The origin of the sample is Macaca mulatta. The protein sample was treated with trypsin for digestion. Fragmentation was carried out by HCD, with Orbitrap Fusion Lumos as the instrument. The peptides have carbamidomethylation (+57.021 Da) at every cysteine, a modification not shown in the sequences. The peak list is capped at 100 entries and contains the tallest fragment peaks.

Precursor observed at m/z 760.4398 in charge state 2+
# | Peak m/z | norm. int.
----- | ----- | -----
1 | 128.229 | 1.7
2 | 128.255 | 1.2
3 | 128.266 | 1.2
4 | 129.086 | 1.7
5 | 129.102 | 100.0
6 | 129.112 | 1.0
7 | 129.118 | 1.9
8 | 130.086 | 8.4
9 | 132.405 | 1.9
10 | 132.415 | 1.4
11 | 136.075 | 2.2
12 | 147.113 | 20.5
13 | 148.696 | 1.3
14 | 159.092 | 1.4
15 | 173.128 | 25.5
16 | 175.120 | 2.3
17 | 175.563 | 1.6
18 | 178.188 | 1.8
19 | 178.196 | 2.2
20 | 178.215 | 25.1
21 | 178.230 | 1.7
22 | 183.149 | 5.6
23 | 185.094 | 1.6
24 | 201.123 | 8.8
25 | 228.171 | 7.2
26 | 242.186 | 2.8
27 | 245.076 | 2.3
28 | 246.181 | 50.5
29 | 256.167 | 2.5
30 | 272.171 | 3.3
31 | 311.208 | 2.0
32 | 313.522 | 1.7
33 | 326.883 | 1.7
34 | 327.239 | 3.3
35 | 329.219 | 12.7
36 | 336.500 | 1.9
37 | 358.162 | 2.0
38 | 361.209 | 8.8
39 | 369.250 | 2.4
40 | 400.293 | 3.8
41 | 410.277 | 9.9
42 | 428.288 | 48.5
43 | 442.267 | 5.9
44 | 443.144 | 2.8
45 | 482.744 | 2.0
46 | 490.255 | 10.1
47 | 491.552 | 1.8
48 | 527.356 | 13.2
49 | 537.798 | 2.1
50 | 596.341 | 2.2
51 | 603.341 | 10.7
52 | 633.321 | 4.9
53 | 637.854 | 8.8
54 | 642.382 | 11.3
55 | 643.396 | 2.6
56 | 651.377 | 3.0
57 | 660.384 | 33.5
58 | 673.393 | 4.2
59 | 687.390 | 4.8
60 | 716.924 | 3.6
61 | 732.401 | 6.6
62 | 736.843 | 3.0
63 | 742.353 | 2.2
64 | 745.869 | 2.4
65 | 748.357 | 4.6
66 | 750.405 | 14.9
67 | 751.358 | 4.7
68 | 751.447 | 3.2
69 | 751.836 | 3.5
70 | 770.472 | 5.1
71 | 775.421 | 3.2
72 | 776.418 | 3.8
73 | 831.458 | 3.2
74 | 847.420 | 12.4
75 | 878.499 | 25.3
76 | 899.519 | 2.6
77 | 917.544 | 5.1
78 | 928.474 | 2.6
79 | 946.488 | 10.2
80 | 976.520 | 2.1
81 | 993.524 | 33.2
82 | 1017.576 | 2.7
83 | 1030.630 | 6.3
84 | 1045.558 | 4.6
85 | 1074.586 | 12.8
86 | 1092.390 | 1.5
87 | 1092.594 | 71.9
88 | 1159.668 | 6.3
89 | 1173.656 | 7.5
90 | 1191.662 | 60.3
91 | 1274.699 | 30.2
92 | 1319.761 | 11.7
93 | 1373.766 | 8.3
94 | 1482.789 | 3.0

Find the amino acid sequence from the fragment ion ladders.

The precursor appears at m/z 760.4398 with charge 2+; its neutral mass is 1518.865 Da.

The y-ion series, read from the C-terminus, with a start of 19.018 (water plus a proton):
y1 147.113: +128.095 = K
y2 246.181: +99.068 = V
y3 361.209: +115.028 = D
y4 490.255: +129.046 = E
y5 603.341: +113.086 = L/I
y6 750.405: +147.064 = F
y7 878.499: +128.094 = K
y8 993.524: +115.025 = D
y9 1092.594: +99.070 = V
y10 1191.662: +99.068 = V
y11 1319.761: +128.099 = K
Remaining mass between the last y ion and MH+: 200.11 = possibly L/I + S, or T + V

b ions in order from the N-terminus, measured from a proton (1.007):
b2 201.123: +200.116 = possibly L/I + S, or T + V
b3 329.219: +128.096 = K
b4 428.288: +99.069 = V
b5 527.356: +99.068 = V
b6 642.382: +115.026 = D
b7 770.472: +128.090 = K
b8 917.544: +147.072 = F
b9 1030.630: +113.086 = L/I
b10 1159.668: +129.038 = E
b11 1274.699: +115.031 = D
b12 1373.766: +99.067 = V
Gap from the last b ion to MH+ - H2O: 128.10 = K

The steps fix <gap 200.116>KVVDKFLEDVK, where a mass stands for residues that they leave open. Each L may be isoleucine.

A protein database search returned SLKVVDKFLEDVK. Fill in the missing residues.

SL accounts for the 200.116 gap (calc. 200.116).
Peptide mass: 1518.866 Da (calculated).

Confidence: 0.99
Assigned peaks:
mz,ion
129.10,y1-H2O+
130.09,y1-NH3+
147.11,y1+
173.13,a2+
201.12,b2+
228.17,y2-H2O+
242.19,int LK
245.08,int ED
246.18,y2+
311.21,b3-H2O+
327.24,int KVV
329.22,b3+
358.16,int LED
361.21,y3+
400.29,a4+
410.28,b4-H2O+
428.29,b4+
442.27,int KVVD
490.26,y4+
527.36,b5+
537.80,y9-H2O++
596.34,y10++
603.34,y5+
637.85,b11++
642.38,b6+
651.38,y11-H2O++
660.38,y11++
687.39,b12++
716.92,y12++
732.40,y6-H2O+
750.41,y6+
770.47,b7+
878.50,y7+
917.54,b8+
993.52,y8+
1030.63,b9+
1074.59,y9-H2O+
1092.59,y9+
1159.67,b10+
1173.66,y10-H2O+
1191.66,y10+
1274.70,b11+
1319.76,y11+
1373.77,b12+